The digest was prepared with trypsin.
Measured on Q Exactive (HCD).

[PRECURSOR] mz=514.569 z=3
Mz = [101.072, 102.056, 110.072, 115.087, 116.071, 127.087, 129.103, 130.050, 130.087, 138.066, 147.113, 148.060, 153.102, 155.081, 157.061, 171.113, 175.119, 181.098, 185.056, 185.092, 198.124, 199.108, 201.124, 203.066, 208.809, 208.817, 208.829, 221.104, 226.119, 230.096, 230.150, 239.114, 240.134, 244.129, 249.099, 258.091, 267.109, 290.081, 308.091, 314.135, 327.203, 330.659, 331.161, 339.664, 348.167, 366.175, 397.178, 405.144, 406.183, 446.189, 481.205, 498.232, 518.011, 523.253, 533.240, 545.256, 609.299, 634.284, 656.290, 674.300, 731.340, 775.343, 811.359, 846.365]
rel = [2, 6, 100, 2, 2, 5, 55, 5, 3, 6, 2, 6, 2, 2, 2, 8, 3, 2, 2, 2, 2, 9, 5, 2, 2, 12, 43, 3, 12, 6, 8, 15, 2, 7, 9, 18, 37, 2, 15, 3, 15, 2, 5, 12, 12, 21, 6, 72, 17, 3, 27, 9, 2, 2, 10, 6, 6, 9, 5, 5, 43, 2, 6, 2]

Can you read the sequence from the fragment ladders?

Given a precursor m/z of 514.569 and a charge of 3+, the neutral mass equals 1540.685 Da.

y series | from C-terminus | start H2O + H+ (19.018):
y1 148.060: +129.042 = E
y2 308.091: +160.031 = C(+57.02)
y3 405.144: +97.053 = P
y4 533.240: +128.096 = K
y5 634.284: +101.044 = T
y6 731.340: +97.056 = P
y7 846.365: +115.025 = D
Gap from the last y ion to MH+: 695.33 = a stretch that the mass alone does not identify

We read the b series from the N-terminus, starting from a proton (1.007):
b2 267.109: +266.102 = a gap that may be E + H (this step gives no order)
b3 366.175: +99.066 = V
b4 481.205: +115.030 = D
b5 609.299: +128.094 = K
b7 811.359: +202.060 = a gap that may be A + M, or D + S (this step gives no order)

Joining the ladders at b 609.299 and y 846.365: 87.04 = S

So far the sequence reads [266.102 Da]VDKSDPTKPC[+57.0215]E, with masses in place of the unread parts.

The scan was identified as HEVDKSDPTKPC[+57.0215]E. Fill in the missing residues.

266.102 = HE (calculated 266.102)
Peptide mass: 1540.683 Da (calculated).

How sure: secure
Ions assigned: 148.060 (y1) | 308.091 (y2) | 405.144 (y3) | 533.240 (y4) | 634.284 (y5) | 731.340 (y6) | 846.365 (y7) | 267.109 (b2) | 366.175 (b3) | 481.205 (b4) | 609.299 (b5) | 811.359 (b7) | 406.183 (b7^2) | 130.050 (y1-H2O) | 290.081 (y2-H2O) | 249.099 (b2-H2O) | 348.167 (b3-H2O) | 339.664 (b6-H2O^2) | 397.178 (b7-H2O^2) | 239.114 (a2) | 171.113 (internal-PT-CO) | 181.098 (internal-PT-H2O) | 185.056 (internal-SD-H2O) | 199.108 (internal-PT) | 203.066 (internal-SD) | 230.096 (internal-PC[+57.0215]-CO) | 230.150 (internal-TK) | 244.129 (internal-DK) | 258.091 (internal-PC[+57.0215]) | 314.135 (internal-DPT) | 327.203 (internal-PTK) | 331.161 (internal-DKS) | 446.189 (internal-DKSD) | 102.056 (imm E) | 110.072 (imm H)